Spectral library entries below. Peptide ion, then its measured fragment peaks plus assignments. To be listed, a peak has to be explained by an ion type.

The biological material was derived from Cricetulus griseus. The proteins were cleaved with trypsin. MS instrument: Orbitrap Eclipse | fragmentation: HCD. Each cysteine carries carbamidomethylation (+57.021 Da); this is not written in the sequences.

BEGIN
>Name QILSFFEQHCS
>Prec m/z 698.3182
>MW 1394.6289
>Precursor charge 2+
peak_mz	rel. int.	annotation
173.1277	19	internal LS-CO
201.1232	19	internal LS
214.1547	100	a2
224.1394	29	b2-H2O
225.1217	10	b2-NH3
242.1496	38	b2
266.0784	15	y2
337.2232	10	b3-H2O
338.2030	14	b3-NH3
355.2332	12	b3
403.1405	47	y3
514.1661	9	y4-NH3
531.1954	15	y4
636.7939	10	b10-H2O^2
637.2939	10	b10-H2O^2 iso1
660.2363	19	y5
689.3151	66	precursor-H2O^2
689.8071	31	precursor-NH3^2
807.3049	50	y6
1041.4039	61	y8
1154.4872	54	y9
1267.5701	9	y10
END
P(correct): 0.99

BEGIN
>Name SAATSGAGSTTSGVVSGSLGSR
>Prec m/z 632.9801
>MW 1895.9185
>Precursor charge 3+
peak_mz	rel. int.	annotation
159.0762	21	b2
175.1187	11	y1
230.1097	18	b3
244.1296	17	internal AAT
258.1450	7	internal GSL
319.1727	14	y3
331.1614	8	b4
519.2932	10	y5
576.3094	54	y6
645.3217	9	y7-H2O
663.3404	100	y7
762.4078	63	y8
918.5035	20	y10
1005.5282	15	y11
1135.5217	7	b14
END
P(correct): 0.99

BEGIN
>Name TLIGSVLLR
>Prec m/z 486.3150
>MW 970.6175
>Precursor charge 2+
peak_mz	rel. int.	annotation
143.1174	3	internal IG-CO
158.0918	2	y1-NH3
171.1122	5	internal IG
175.1185	12	y1
187.1437	100	a2
197.1286	3	b2-H2O
199.1798	7	internal LI-CO
215.1387	49	b2
227.1758	3	internal LI
271.1774	2	y2-NH3
288.2026	21	y2
357.2103	2	internal IGSV
379.2501	2	y7^2
384.2605	1	y3-NH3
401.2867	4	y3
477.3110	1	precursor-H2O^2
500.3553	3	y4
587.3860	10	y5
626.3984	3	y6-H2O
644.4072	75	y6
757.4909	84	y7
870.5806	1	y8
END
P(correct): 0.99

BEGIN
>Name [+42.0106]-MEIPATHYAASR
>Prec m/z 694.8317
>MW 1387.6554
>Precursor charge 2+
peak_mz	rel. int.	annotation
146.0631	10	a1
169.0973	2	internal PA
174.0579	25	b1
175.1188	3	y1
215.1380	3	internal EI-CO
243.1348	1	internal EI
270.1458	2	internal PAT
303.1005	37	b2
333.1890	1	y3
352.6778	1	y6^2
388.1888	3	a3
403.2002	4	y7^2
404.2242	3	y4
407.2059	1	internal PATH
416.1819	3	b3
438.7212	2	y8^2
478.2368	6	y9-H2O^2
487.2449	45	y9^2
543.7869	7	y10^2
567.2897	5	y5
685.8302	2	precursor-H2O^2
704.3472	7	y6
805.3896	6	y7
876.4301	6	y8
955.4679	2	y9-H2O
956.4594	3	y9-NH3
973.4821	100	y9
1086.5579	3	y10
1215.6024	1	y11
END
P(correct): 0.99